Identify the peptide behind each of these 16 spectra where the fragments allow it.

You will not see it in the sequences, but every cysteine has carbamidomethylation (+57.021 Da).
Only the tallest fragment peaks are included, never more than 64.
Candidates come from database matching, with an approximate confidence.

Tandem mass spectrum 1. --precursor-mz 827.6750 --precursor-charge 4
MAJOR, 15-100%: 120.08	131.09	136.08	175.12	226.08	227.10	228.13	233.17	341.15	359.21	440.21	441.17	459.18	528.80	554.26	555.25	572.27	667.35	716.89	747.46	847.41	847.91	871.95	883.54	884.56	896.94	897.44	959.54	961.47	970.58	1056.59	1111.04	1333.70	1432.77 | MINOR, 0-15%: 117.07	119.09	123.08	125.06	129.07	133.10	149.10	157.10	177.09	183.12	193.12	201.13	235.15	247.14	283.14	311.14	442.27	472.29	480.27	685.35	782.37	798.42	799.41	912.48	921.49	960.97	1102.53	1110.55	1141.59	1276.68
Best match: (+42.01)-NSNTLLNLDPENVVFYVGGYPPDFKLPSR 85%
Observed mass: 3306.671 Da
Peak assignments: F immonium (120.08), Y immonium (136.08), y1 (175.12), b2-H2O (226.08), int PE (227.10), y4-NH3²⁺ (228.13), int VF (247.14), int FY-CO (283.14), int FY (311.14), int PEN (341.15), y3 (359.21), int NLDP (440.21), b4 (459.18), y4 (472.29), y8²⁺ (480.27), y9²⁺ (528.80), b5-H2O (554.26), b5-NH3 (555.25), b5 (572.27), y12²⁺ (667.35), b6 (685.35), y13²⁺ (716.89), y6 (747.46), b7-NH3 (782.37), y14²⁺ (798.42), b7 (799.41), y15²⁺ (871.95), b8 (912.48), y16²⁺ (921.49), y8 (959.54), y9 (1056.59), y11 (1276.68), y12 (1333.70), y13 (1432.77)

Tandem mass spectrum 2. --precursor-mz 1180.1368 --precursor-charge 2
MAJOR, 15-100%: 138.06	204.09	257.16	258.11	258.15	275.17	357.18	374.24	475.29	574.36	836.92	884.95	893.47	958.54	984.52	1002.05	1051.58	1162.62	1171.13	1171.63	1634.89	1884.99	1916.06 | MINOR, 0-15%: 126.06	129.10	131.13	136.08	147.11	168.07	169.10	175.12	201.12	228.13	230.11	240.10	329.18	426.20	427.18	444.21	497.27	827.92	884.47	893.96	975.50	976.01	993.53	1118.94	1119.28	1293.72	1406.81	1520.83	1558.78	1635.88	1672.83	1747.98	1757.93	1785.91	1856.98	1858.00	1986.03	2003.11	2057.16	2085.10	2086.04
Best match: unassigned
Observed mass: 2358.259 Da

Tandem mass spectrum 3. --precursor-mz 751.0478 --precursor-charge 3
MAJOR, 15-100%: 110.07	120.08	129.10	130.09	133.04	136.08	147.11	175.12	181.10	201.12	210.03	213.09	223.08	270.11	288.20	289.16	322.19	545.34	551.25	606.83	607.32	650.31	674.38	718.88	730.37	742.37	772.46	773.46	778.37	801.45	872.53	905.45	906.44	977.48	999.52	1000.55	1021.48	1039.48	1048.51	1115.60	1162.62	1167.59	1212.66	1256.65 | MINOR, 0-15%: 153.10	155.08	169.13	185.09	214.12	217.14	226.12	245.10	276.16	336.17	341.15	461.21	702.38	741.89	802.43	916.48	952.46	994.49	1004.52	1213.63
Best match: ALHEGVGSGSGSPDGAVVQ(+0.98)GLVEK 90%
Observed mass: 2250.122 Da
Peak assignments: H immonium (110.07), y1-H2O (129.10), y1-NH3 (130.09), y1 (147.11), int GVG (214.12), b4²⁺ (226.12), int PDG (270.11), y2 (276.16), b3 (322.19), int PDGA (341.15), y5 (545.34), y12²⁺ (606.83), b6 (607.32), y6 (674.38), y16-H2O²⁺ (741.89), y16-NH3²⁺ (742.37), y7 (773.46), y8 (872.53), b11 (952.46), b12-H2O (1021.48), b12 (1039.48), y11 (1115.60), y12 (1212.66)

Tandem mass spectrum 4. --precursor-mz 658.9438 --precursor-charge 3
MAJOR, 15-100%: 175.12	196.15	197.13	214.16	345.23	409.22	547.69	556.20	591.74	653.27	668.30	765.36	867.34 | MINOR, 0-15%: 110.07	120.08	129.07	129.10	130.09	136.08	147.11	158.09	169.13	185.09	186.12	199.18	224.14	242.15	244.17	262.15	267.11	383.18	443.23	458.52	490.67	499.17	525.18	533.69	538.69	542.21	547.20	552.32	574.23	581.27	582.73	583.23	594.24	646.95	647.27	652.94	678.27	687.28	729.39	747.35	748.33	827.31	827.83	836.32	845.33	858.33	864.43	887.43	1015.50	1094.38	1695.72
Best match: unidentified
Observed mass: 1973.810 Da

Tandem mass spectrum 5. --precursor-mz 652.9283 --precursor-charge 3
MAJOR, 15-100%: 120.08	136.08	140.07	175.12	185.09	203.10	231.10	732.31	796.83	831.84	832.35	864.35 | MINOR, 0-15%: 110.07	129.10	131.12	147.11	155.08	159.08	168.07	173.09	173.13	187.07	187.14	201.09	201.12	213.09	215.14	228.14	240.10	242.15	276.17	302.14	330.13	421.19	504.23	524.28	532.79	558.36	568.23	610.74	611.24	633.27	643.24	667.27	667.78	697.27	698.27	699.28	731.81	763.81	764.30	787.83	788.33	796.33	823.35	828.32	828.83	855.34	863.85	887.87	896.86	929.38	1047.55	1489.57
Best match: TEAEELFGETMEM(+15.99)MDR + a sodium ion in place of a proton (+21.982 Da) (site open) 85%
Observed mass: 1955.763 Da
Peak assignments: F immonium (120.08), y1 (175.12), a2 (203.10), b2-H2O (213.09), b2 (231.10), b3 (302.14), int EAE (330.13), y3 (421.19), y4-CH4SO (504.23), y4 (568.23), y5-CH4SO (633.27), y5 (697.27), y11²⁺ (699.28), y12-CH4SO²⁺ (731.81), y12²⁺ (763.81), y13-CH4SO²⁺ (796.33), y13²⁺ (828.32), y14-CH4SO²⁺ (831.84), y14-NH3²⁺ (855.34), y14²⁺ (863.85)

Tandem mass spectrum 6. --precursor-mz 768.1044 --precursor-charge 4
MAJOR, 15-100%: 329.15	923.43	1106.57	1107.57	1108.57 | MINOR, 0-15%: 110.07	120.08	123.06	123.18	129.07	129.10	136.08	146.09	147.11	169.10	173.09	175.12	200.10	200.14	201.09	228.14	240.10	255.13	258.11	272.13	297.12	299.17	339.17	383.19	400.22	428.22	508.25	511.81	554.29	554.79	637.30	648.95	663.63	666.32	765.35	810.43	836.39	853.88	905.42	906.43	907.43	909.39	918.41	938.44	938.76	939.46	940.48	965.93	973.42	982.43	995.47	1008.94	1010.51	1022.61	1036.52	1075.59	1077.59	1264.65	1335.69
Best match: QQGAEAVQAQQLAEGASEQALSAQEGFER plus a calcium ion in place of two protons (+37.947 Da), site not determined 40%
Observed mass: 3068.388 Da
Peak assignments: F immonium (120.08), y1 (175.12), b2-NH3 (240.10), b3-NH3 (297.12), y4 (508.25), y5 (637.30), b7-H2O (666.32), y6 (765.35), y7 (836.39), y8-H2O (905.42), y8-H2O iso1 (906.43), y17²⁺ (909.39), y8 (923.43), y18²⁺ (965.93), y9 (1036.52)

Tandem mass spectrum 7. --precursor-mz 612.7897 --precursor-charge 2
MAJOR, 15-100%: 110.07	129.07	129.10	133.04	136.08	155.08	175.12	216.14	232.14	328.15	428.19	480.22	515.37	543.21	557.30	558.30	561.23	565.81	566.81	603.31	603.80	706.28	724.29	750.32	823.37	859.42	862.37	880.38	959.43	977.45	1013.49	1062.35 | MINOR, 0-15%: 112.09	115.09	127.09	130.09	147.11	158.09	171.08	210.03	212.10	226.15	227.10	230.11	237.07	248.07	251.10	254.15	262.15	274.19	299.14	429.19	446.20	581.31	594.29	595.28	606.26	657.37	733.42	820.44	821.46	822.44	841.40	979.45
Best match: CSEDW(+31.99)KLVR 40%
Observed mass: 1223.565 Da
Peak assignments: R-NH3 immonium (112.09), a1 (133.04), y1-NH3 (158.09), y1 (175.12), b2 (248.07), y2 (274.19), y4 (515.37)

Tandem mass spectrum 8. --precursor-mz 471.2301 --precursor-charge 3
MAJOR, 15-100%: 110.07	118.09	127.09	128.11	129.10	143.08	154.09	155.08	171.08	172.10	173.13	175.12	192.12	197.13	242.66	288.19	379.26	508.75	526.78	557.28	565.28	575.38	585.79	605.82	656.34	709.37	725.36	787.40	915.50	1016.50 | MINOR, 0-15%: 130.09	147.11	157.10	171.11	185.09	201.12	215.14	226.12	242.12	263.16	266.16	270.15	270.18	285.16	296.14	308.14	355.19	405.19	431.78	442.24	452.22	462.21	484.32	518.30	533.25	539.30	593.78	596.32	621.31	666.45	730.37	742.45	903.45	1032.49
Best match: GP(+15.99)AGPP(+15.99)GHP(+15.99)GPP(+15.99)GPR 70%
Observed mass: 1410.668 Da
Peak assignments: H immonium (110.07), a2 (143.08), b2 (171.08), y1 (175.12), int AGP (226.12), b3 (242.12), y5²⁺ (270.15), int P(+15.99)GH (308.14), y7²⁺ (355.19), int PP(+15.99)GH (405.19), y4 (442.24), y9²⁺ (452.22), y10²⁺ (508.75), b12-H2O²⁺ (533.25), y5 (539.30), y11²⁺ (557.28), y12²⁺ (585.79), y6 (596.32), y13²⁺ (621.31), y7 (709.37), y9 (903.45), y10 (1016.50)

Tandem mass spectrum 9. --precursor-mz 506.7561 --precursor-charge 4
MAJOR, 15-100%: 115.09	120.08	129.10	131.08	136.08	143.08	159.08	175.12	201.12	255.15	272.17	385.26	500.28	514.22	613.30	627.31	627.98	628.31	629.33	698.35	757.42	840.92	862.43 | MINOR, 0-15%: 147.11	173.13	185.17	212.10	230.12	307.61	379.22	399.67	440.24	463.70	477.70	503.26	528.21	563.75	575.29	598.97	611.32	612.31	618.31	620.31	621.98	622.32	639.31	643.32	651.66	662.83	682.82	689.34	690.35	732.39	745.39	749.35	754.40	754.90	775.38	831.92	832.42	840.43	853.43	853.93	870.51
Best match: none found
Observed mass: 2022.995 Da

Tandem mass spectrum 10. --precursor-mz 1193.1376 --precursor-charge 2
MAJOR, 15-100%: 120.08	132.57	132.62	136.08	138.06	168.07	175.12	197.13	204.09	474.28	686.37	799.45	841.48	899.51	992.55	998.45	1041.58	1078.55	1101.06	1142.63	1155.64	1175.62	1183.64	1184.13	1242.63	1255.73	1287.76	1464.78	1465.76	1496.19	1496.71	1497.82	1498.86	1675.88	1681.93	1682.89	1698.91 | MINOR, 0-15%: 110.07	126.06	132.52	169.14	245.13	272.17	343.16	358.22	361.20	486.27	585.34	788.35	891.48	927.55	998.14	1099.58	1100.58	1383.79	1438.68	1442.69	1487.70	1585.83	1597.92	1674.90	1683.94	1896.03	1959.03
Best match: ALTDADNSVNKLTNKLPDLWR isolated at M+1 99%
Observed mass: 2384.261 Da (M+1 peak)
Peak assignments: y1 (175.12), y2 (361.20), y3 (474.28), y5 (686.37), b8 (788.35), y6 (799.45), y15²⁺ (899.51), y7 (927.55), y17²⁺ (992.55), y8 (1041.58), y19²⁺ (1100.58), y9 (1142.63), precursor-H2O²⁺ (1183.64), precursor-NH3²⁺ (1184.13), b12 (1242.63), y10 (1255.73), y11 (1383.79), b15 (1585.83), y14 (1683.94), b16 (1698.91), y16-NH3 (1896.03)

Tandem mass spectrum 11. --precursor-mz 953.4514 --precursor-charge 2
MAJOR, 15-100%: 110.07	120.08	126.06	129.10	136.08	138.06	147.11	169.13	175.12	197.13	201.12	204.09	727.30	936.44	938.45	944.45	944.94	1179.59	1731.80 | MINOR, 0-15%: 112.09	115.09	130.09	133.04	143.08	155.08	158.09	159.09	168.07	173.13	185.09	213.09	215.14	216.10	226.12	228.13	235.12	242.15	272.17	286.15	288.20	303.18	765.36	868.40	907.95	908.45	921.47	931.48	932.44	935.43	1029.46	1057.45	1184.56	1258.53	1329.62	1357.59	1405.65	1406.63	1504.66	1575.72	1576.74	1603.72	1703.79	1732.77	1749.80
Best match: LGGSNFEGCISNVFVQR plus a sodium ion in place of a proton (+21.982 Da), site not determined 90%
Observed mass: 1904.888 Da
Peak assignments: R-NH3 immonium (112.09), F immonium (120.08), C(cam) immonium (133.04), y1-NH3 (158.09), y1 (175.12), b3 (228.13), y2-NH3 (286.15), y2 (303.18), b7 (727.30), y15²⁺ (868.40), precursor-H2O²⁺ (944.45), precursor-NH3²⁺ (944.94), a10 (1029.46), b10 (1057.45), y10 (1179.59), b12 (1258.53), b13 (1357.59), b14 (1504.66), b15 (1603.72), a16 (1703.79), b16 (1731.80)

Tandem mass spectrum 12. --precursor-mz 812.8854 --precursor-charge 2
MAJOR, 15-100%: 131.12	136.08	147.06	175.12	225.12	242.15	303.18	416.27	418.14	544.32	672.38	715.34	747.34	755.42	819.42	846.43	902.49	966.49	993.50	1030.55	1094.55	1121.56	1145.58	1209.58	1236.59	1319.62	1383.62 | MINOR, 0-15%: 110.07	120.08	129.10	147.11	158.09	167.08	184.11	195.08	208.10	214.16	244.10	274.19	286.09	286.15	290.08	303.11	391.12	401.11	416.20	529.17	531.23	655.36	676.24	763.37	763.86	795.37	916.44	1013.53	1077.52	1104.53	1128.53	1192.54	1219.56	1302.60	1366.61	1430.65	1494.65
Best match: no reliable match
Observed mass: 1623.756 Da

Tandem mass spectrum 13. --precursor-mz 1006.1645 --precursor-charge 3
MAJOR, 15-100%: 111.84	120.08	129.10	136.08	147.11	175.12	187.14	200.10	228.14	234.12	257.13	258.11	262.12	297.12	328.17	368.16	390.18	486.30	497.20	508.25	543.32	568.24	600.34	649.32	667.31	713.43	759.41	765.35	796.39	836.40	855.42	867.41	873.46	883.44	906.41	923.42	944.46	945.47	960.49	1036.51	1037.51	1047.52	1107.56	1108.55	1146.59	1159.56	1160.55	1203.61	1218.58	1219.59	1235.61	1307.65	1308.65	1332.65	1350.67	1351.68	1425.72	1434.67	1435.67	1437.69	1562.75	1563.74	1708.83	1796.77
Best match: NFQLDSKPLYTPSSSFGVSSCLGGPLEK isolated at M+1 65%
Observed mass: 3015.472 Da (M+1 peak)
Peak assignments: F immonium (120.08), y1-H2O (129.10), Y immonium (136.08), y1 (147.11), int LGG (228.14), a2 (234.12), b2 (262.12), b3 (390.18), y4 (486.30), y5 (543.32), y6 (600.34), y7 (713.43), y8 (873.46), y9 (960.49), y10 (1047.52), y11 (1146.59), y12 (1203.61), b11 (1307.65), b11 iso1 (1308.65), y13-H2O (1332.65), y13 (1350.67), y13 iso1 (1351.68), y14 (1437.69), y17 (1708.83)

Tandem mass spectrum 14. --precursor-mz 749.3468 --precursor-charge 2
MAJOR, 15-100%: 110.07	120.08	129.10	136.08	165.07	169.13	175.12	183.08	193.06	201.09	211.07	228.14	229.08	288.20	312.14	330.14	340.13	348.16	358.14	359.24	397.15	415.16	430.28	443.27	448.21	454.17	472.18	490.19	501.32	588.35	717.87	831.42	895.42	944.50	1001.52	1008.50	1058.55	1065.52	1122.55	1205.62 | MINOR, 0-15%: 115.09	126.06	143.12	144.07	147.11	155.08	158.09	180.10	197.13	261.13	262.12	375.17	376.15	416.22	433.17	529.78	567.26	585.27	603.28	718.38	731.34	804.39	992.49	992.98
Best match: (+42.01)-EGFGGLM(+15.99)CSAAAIR 65%
Observed mass: 1496.679 Da
Peak assignments: F immonium (120.08), a1 (144.07), y1-NH3 (158.09), y1 (175.12), a2 (201.09), b2-H2O (211.07), int GGL (228.14), b2 (229.08), int LM(+15.99) (261.13), int GFG (262.12), y2 (288.20), a3 (348.16), b3-H2O (358.14), y3 (359.24), int GGLM(+15.99) (375.17), b3 (376.15), b4-H2O (415.16), y4 (430.28), b4 (433.17), y8²⁺ (448.21), b5-H2O (472.18), b5 (490.19), y5 (501.32), b6-H2O (585.27), y6 (588.35), b6 (603.28), y8-CH4SO (831.42), y8 (895.42), y9-CH4SO (944.50), y10-CH4SO (1001.52), y9 (1008.50), y11-CH4SO (1058.55), y10 (1065.52), y11 (1122.55), y12-CH4SO (1205.62)

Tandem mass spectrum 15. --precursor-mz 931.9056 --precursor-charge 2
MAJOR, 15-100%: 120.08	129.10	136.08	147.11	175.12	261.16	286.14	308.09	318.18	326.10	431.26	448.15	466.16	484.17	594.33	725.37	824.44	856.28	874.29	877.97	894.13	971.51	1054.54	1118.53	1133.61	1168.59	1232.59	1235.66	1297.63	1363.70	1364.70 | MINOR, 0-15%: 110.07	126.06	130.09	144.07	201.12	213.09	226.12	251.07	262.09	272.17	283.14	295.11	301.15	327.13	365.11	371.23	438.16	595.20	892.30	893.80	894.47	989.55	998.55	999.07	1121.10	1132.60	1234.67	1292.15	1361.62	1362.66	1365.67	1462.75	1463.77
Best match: (+43.01)-ENGGTENM(+15.99)FVMYLGNK 80%
Observed mass: 1861.797 Da
Peak assignments: F immonium (120.08), y1-H2O (129.10), y1-NH3 (130.09), Y immonium (136.08), y1 (147.11), y2 (261.16), int NM(+15.99) (262.09), int M(+15.99)F (295.11), y3-NH3 (301.15), y3 (318.18), y4 (431.26), y5 (594.33), y6 (725.37), y7 (824.44), y8 (971.51), y9-CH4SO (1054.54), y9 (1118.53), y10-CH4SO (1168.59), y10 (1232.59), y11-CH4SO (1297.63)

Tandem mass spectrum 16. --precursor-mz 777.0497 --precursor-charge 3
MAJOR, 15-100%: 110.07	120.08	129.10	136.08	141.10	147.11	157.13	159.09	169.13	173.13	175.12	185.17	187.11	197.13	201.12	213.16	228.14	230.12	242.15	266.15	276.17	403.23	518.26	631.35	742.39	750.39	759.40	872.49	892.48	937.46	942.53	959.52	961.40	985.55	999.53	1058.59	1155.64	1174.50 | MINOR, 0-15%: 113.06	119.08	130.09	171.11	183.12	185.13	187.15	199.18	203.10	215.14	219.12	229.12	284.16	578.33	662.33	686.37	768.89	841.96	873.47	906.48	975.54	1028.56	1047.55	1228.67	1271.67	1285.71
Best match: W(+15.99)WQSQNDVNPVSLQLDLDR 35% or WW(+15.99)QSQNDVNPVSLQLDLDR 35%
Observed mass: 2328.127 Da
Peak assignments (top candidate): W immonium (159.09), y1 (175.12), int PVS-H2O (266.15), int PVS (284.16), y3 (403.23), y4 (518.26), y10²⁺ (578.33), y13²⁺ (742.39), y6 (759.40), y7 (872.49), y8 (959.52), y9 (1058.59), y10 (1155.64), b9 (1174.50)

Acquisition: Derived from Homo sapiens. The peptides come from proteins digested with trypsin. Instrument: Q Exactive HF.